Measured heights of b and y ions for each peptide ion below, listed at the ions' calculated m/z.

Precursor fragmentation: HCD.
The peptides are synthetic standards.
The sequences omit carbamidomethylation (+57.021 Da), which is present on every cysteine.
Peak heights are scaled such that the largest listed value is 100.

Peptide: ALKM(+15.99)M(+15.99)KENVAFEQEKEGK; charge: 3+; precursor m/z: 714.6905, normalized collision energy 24
204.134, 75 (y2)
461.272, 25 (y4)
497.746, 25 (y8^2)
539.275, 100 (b9^2)
574.794, 100 (b10^2)
648.328, 50 (b11^2)
712.849, 50 (b12^2)
718.373, 50 (y6)
841.906, 25 (y14^2)
847.416, 75 (y7)
915.424, 75 (y15^2)
969.969, 75 (b16^2)
979.471, 50 (y16^2)
994.484, 100 (y8)
1065.521, 75 (y9)

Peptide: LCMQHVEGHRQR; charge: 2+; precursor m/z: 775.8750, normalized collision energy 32
175.119, 50 (y1)
274.122, 75 (b2)
303.178, 50 (y2)
509.768, 50 (y8^2)
573.797, 25 (y9^2)
639.318, 50 (y10^2)
653.359, 100 (y5)
670.280, 75 (b5)
769.348, 50 (b6)
898.391, 75 (b7)

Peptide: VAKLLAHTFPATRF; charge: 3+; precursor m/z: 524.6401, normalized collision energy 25
166.086, 14 (y1)
171.113, 20 (b2)
296.166, 28 (y5^2)
299.208, 4 (b3)
367.240, 24 (b7^2)
369.700, 6 (y6^2)
412.292, 7 (b4)
417.763, 35 (b8^2)
423.235, 3 (y3)
488.754, 8 (y8^2)
491.298, 37 (b9^2)
494.272, 4 (y4)
524.272, 27 (y9^2)
580.814, 17 (y10^2)
591.325, 100 (y5)
596.413, 4 (b6)
637.356, 37 (y11^2)
701.404, 39 (y12^2)
733.472, 6 (b7)
736.922, 24 (y13^2)
738.393, 20 (y6)
839.441, 15 (y7)
976.500, 1 (y8)
981.588, 3 (b9)

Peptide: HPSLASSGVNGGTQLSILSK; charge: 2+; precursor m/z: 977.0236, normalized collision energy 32
147.113, 14 (y1)
234.145, 27 (y2)
235.119, 100 (b2)
322.151, 2 (b3)
347.229, 22 (y3)
435.235, 3 (b4)
460.313, 7 (y4)
504.249, 2 (b11^2)
506.272, 7 (b5)
532.760, 2 (b12^2)
547.345, 16 (y5)
583.283, 5 (b13^2)
593.304, 3 (b6)
647.313, 3 (b14^2)
660.429, 8 (y6)
680.336, 3 (b7)
703.855, 7 (b15^2)
737.358, 3 (b8)
747.371, 2 (b16^2)
788.488, 3 (y7)
836.426, 11 (b9)
889.535, 3 (y8)
908.494, 11 (y19^2)
946.557, 3 (y9)
950.469, 6 (b10)
1003.578, 7 (y10)
1007.490, 2 (b11)
1064.512, 4 (b12)
1117.621, 9 (y11)
1165.560, 5 (b13)
1216.690, 2 (y12)
1273.711, 6 (y13)
1293.618, 5 (b14)
1360.743, 7 (y14)
1406.702, 3 (b15)
1447.775, 9 (y15)
1493.734, 5 (b16)
1518.812, 5 (y16)
1631.896, 4 (y17)
1718.928, 11 (y18)
1719.902, 10 (b18)
1815.981, 2 (y19)

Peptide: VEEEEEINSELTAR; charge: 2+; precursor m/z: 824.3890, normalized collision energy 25
175.119, 7 (y1)
229.118, 44 (b2)
246.156, 11 (y2)
347.204, 25 (y3)
358.161, 22 (b3)
460.288, 18 (y4)
487.203, 19 (b4)
581.291, 2 (y10^2)
589.330, 12 (y5)
616.246, 16 (b5)
645.812, 1 (y11^2)
676.362, 32 (y6)
710.334, 13 (y12^2)
745.289, 26 (b6)
774.855, 5 (y13^2)
790.405, 100 (y7)
858.373, 15 (b7)
903.489, 57 (y8)
972.416, 4 (b8)
1032.532, 51 (y9)
1059.448, 3 (b9)
1161.575, 46 (y10)
1188.490, 3 (b10)
1290.617, 31 (y11)
1301.574, 3 (b11)
1402.622, 3 (b12)
1419.660, 31 (y12)
1548.702, 2 (y13)

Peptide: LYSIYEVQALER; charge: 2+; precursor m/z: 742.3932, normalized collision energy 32
175.119, 10 (y1)
277.155, 32 (b2)
304.162, 5 (y2)
364.187, 28 (b3)
417.246, 5 (y3)
488.283, 11 (y4)
504.261, 2 (y8^2)
616.341, 21 (y5)
715.410, 31 (y6)
844.452, 42 (y7)
1007.516, 100 (y8)
1120.600, 20 (y9)
1207.632, 70 (y10)
1370.695, 5 (y11)

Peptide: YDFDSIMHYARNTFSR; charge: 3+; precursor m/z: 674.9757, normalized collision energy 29
175.119, 4 (y1)
279.098, 29 (b2)
426.166, 2 (b3)
426.228, 3 (y7^2)
507.759, 7 (y8^2)
541.193, 3 (b4)
576.289, 22 (y9^2)
624.310, 2 (y5)
628.225, 2 (b5)
641.809, 36 (y10^2)
698.351, 20 (y11^2)
741.867, 65 (y12^2)
799.381, 62 (y13^2)
872.915, 100 (y14^2)
930.428, 61 (y15^2)